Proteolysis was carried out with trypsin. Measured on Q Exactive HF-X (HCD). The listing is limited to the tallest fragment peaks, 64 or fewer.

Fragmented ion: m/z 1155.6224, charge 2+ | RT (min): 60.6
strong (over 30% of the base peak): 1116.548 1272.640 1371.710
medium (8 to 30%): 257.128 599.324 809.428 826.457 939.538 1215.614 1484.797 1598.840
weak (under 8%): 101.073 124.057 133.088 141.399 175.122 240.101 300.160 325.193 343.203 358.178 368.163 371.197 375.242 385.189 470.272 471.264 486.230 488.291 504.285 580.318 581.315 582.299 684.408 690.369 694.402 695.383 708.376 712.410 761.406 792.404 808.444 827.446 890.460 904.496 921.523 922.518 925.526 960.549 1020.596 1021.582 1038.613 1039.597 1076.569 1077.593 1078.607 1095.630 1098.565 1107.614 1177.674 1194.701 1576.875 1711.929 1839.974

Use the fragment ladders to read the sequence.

In neutral form, the 2+ precursor at m/z 1155.6224 has a mass of 2309.230 Da.

Reading from the C-terminal end, the y series starts at water plus a proton (19.018):
y1 175.122: +156.104 = R
y3 375.242: +200.120 = a mass that would fit L/I + S, or T + V
y4 504.285: +129.043 = E
y5 690.369: +186.084 = W
y6 761.406: +71.037 = A
y? 1116.548: +355.142 = a gap, not read here
y? 1215.614: +99.066 = V
y? 1272.640: +57.026 = G
y? 1371.710: +99.070 = V
y? 1484.797: +113.087 = L/I
y? 1598.840: +114.043 = N
y? 1711.929: +113.089 = L/I
y? 1839.974: +128.045 = Q
From: last y ion; to: whole peptide (MH+); difference: 470.26 = a gap, not read here

For the b series, read from the N-terminus and start from a proton (1.007):
b? 343.203: +342.196 = a mass that would fit R + W
b? 471.264: +128.061 = Q
b? 599.324: +128.060 = Q
b? 712.410: +113.086 = L/I
b? 826.457: +114.047 = N
b? 939.538: +113.081 = L/I
b? 1038.613: +99.075 = V
b? 1095.630: +57.017 = G
b? 1194.701: +99.071 = V

Partial sequence: {342.196}QQLNLVGV{355.142}AWE{200.120}R. Leu and Ile weigh the same, so both are written L.

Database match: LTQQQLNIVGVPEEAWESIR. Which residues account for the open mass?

342.196 Da is LTQ, whose residues add up to 342.190.
355.142 Da is PEE, whose residues add up to 355.138.
200.120 Da is SI, whose residues add up to 200.116.
Whole peptide: calculated 2309.202 Da, measured 2309.230.

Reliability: almost certain
Fragment matches:
101.073	imm(Q)
175.122	y1
257.128	internal QQ
325.193	b3-H2O
343.203	b3
358.178	internal TQQ
375.242	y3
385.189	internal QQQ
471.264	b4
504.285	y4
581.315	b5-H2O
582.299	b5-NH3
599.324	b5
690.369	y5
694.402	b6-H2O
695.383	b6-NH3
712.410	b6
761.406	y6
808.444	b7-H2O
809.428	b7-NH3
826.457	b7
921.523	b8-H2O
922.518	b8-NH3
939.538	b8
1020.596	b9-H2O
1021.582	b9-NH3
1038.613	b9
1078.607	b10-NH3
1095.630	b10
1116.548	y9
1177.674	b11-NH3
1194.701	b11
1215.614	y10
1272.640	y11
1371.710	y12
1484.797	y13
1598.840	y14
1711.929	y15
1839.974	y16